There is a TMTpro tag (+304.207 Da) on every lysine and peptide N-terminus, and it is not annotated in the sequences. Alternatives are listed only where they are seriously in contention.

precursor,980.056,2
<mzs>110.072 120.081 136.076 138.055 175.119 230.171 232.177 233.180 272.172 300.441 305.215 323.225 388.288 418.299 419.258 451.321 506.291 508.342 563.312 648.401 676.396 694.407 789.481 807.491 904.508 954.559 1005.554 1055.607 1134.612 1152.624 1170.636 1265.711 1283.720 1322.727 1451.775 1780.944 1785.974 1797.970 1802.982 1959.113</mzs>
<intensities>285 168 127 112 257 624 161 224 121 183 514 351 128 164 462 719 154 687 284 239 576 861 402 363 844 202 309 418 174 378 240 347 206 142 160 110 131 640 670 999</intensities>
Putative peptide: NSGLLDTFIGEGK (prob. 0.99)
PTMs: only the fixed ones | Intensity explained: 70% | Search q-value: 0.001 | Observed mass: 1958.097 Da | Peptide ends: one end was not made by the enzyme | Residues the ladder does not order: none
Marked peaks: 1959.113 [parent], 694.407 [y4], 904.508 [b6], 451.321 [y1], 508.342 [y2], 676.396 [b4], 305.215 [intact tag], 419.258 [b1], 1055.607 [y7], 789.481 [b5], 1152.624 [b8], 807.491 [y5], 1265.711 [b9], 1005.554 [b7], 563.312 [b3], 1170.636 [y8], 648.401 [a4], 1283.720 [y9], 954.559 [y6], 1134.612 [b8-H2O], 120.081 [imm. F], 1451.775 [b11], 506.291 [b2], 1322.727 [b10]

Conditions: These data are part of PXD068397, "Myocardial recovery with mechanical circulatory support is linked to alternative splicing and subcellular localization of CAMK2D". The sample comes from Homo sapiens. For digestion, trypsin was used. The instrument used was Q Exactive HF-X. Fragment m/z values are singly charged equivalents where a charge could be assigned, and as recorded otherwise.